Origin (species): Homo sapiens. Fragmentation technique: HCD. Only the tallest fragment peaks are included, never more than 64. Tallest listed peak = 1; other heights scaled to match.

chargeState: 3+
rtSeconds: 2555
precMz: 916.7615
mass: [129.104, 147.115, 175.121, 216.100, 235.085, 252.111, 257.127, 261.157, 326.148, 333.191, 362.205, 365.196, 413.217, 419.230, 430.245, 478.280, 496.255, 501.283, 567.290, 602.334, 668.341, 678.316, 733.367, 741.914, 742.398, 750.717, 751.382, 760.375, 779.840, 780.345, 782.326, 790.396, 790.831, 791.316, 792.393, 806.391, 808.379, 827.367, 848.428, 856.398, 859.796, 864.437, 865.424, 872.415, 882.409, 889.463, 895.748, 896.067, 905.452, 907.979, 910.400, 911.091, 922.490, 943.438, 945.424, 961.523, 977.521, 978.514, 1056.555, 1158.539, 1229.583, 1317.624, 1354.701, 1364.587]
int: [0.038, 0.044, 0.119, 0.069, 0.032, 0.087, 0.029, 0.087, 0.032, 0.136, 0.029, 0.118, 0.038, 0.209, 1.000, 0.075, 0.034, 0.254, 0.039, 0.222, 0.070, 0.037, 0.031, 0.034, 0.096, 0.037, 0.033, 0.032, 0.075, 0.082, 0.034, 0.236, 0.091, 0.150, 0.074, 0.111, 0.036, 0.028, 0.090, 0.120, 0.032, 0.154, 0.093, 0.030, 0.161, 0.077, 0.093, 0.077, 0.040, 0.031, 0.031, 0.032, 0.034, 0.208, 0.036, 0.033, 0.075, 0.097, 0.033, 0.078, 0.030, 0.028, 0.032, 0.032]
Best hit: DHSTISLQMGTNKC[Carbamidomethyl]ASQVGMTAPGTR
Assignment confidence: highly likely
Calculated mass: 2747.2789 Da | Bonds covered: 8 of 25 | Species: Homo sapiens | Order not shown by the fragments: D1-Q17, G24-T25
Peak assignments:
- y1, 175.121
- TN internal, 216.100
- b2-H2O, 235.085
- HST internal, 326.148
- y3, 333.191
- y4-NH3, 413.217
- y4, 430.245
- y5, 501.283
- y6, 602.334
- y7, 733.367
- y8, 790.396
- b8-H2O, 864.437
- y9, 889.463
- parent-NH3+++, 911.091
- y13-H2O, 1317.624